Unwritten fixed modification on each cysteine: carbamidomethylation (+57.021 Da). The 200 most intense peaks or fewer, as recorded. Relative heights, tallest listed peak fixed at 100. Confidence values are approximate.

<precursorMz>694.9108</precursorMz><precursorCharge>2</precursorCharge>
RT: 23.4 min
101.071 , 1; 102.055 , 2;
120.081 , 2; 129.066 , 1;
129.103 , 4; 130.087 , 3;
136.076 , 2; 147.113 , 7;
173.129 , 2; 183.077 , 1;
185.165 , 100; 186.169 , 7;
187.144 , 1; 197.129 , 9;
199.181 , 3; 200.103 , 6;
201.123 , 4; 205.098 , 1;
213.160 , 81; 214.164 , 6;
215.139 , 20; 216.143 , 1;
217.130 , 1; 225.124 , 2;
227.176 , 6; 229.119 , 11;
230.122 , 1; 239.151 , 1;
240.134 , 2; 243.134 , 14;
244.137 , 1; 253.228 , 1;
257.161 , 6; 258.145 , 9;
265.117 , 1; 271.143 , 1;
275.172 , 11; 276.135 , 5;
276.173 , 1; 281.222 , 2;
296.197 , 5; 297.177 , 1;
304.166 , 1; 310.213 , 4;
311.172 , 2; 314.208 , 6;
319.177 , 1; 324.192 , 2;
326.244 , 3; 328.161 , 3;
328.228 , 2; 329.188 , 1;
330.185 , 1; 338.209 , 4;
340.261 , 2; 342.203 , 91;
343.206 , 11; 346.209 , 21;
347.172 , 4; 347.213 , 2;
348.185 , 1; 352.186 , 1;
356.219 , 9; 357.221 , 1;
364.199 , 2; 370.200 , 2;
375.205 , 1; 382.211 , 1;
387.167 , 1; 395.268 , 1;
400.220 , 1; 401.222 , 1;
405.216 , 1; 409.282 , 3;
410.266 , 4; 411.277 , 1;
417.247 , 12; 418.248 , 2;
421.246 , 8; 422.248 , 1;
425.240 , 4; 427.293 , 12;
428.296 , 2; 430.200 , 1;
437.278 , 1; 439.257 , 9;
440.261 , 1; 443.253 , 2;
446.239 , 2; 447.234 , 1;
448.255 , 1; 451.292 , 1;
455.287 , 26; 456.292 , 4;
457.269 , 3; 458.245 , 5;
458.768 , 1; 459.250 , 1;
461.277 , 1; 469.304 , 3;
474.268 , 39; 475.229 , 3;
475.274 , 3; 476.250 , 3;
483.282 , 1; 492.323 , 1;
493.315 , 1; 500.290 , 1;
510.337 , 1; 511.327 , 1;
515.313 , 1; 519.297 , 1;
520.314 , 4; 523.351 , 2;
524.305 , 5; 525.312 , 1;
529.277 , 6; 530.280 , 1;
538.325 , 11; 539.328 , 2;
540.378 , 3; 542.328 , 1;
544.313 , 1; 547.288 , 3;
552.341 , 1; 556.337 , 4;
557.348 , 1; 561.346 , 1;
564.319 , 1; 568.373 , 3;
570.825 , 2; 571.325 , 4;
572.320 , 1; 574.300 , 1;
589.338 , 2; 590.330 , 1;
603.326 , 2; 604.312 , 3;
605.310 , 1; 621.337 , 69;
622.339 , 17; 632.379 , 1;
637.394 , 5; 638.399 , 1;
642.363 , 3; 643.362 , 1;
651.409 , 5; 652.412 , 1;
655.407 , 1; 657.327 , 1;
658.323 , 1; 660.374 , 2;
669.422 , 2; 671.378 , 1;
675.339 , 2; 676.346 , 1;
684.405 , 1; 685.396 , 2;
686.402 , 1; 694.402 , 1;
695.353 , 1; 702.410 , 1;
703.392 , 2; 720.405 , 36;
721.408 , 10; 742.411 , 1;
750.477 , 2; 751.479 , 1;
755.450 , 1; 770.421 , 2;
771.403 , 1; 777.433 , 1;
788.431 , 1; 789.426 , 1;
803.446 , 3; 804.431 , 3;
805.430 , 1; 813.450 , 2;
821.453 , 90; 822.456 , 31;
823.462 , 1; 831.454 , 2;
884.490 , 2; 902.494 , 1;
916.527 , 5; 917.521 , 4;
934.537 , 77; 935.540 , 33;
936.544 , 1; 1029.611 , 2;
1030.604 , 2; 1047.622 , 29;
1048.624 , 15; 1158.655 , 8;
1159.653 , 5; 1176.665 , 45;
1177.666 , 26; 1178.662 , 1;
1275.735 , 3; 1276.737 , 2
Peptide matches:
1. LVEILTVFGAAQK (prob. 0.99)
Mods: none
Monoisotopic mass: 1387.8075 Da
Precursor mass error: -0.3 ppm
Share of listed intensity explained: 85%
Bond coverage: 12 of 12
Taxon: Vibrio cholerae
Neutral mass: 1387.807 Da
Order not fixed by the main ion series: none
What each peak is:
a2 185.165
b3 342.203
y8 821.453
b2 213.160
y9 934.537
y6 621.337
y11 1176.665
y5 474.268
y7 720.405
y9 isotope 935.540
y8 isotope 822.456
y10 1047.622
b4 455.287
y11 isotope 1177.666
y3 346.209
LT internal 215.139
y6 isotope 622.339
y10 isotope 1048.624
EI internal 243.134
y4 417.247
a4 427.293
VE internal 229.119
b3 isotope 343.206
y2 275.172
y7 isotope 721.408
EIL internal 356.219
y2-NH3 258.145
LT-H2O internal 197.129
y11-H2O 1158.655
a2 isotope 186.169
y1 147.113
y2-H2O 257.161
a3 314.208
b2 isotope 214.164
IL internal 227.176
AQ internal 200.103
y11-H2O isotope 1159.653
y9-H2O 916.527
b6-H2O 651.409
FGA internal 276.135
b4 isotope 456.292
TV internal 201.123
EIL-H2O internal 338.209
FGAA internal 347.172
y1-H2O 129.103
y5 isotope 475.274
y6-NH3 604.312
IL-CO internal 199.181
a5 540.378
EILT internal 457.269
b5 568.373
y8-NH3 804.431
y8-H2O 803.446
y12 1275.735
GAAQ internal 328.161
y1-NH3 130.087
y3 isotope 347.213
EI-H2O internal 225.124
b3-H2O 324.192
y4 isotope 418.248
b7-H2O 750.477
y10-NH3 1030.604
Imm-F 120.081
y10-H2O 1029.611
a4 isotope 428.296
Imm-E 102.055
b6 669.422
y12 isotope 1276.737
y6++ 311.172
TV-CO internal 173.129
LT-CO internal 187.144
VFGA internal 375.205
LT internal isotope 216.143
y9-H2O++ 458.768
y4-NH3 400.220
FG internal 205.098
Imm-Q 101.071
LTVF internal 461.277
b6-H2O isotope 652.412
VE internal isotope 230.122
y10-H2O++ 515.313
GA internal 129.066
EIL internal isotope 357.221
EI internal isotope 244.137
VFG internal 304.166
TVFG internal 405.216
y2 isotope 276.173
b7-H2O isotope 751.479
y8 2nd isotope 823.462
y9 2nd isotope 936.544
b4-H2O 437.278
y6-NH3 isotope 605.310
AAQ internal 271.143
y11 2nd isotope 1178.662
y4-NH3 isotope 401.222
y8-NH3 isotope 805.430

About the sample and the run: Organism(s): Vibrio cholerae O1 biovar El Tor str. N16961. The enzyme used for digestion was trypsin. The instrument was Orbitrap Fusion Lumos.